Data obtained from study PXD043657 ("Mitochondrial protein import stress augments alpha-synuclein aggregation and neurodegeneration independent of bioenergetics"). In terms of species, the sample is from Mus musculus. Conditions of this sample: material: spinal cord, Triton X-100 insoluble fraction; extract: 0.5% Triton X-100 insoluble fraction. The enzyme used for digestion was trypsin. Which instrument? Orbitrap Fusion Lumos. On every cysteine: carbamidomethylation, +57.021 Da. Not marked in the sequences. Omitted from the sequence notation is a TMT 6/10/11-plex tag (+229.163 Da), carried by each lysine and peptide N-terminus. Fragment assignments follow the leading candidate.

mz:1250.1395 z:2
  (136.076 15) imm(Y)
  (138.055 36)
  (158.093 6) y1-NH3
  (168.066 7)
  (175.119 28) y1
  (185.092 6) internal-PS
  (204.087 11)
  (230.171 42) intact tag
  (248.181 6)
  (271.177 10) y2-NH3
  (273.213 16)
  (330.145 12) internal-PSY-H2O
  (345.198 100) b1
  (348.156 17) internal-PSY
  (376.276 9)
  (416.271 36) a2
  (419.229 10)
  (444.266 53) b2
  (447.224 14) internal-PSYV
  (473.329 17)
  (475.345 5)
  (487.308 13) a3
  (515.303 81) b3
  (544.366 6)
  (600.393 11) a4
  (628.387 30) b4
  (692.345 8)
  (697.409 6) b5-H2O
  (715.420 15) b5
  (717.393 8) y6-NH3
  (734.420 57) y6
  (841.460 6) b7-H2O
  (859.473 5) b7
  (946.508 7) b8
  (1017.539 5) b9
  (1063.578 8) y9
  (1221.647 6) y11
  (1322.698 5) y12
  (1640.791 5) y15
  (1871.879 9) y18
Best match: DVALSSGSACTSASLEPSYVLR (confidence 99%)
Mods: only the fixed ones
Formula: C103[13C]4H176N27[15N]O38S
Calculated mass: 2498.2526 Da
Precursor mass error: +4.8 ppm
Share of listed intensity explained: 82%
Bonds covered: 13 of 21
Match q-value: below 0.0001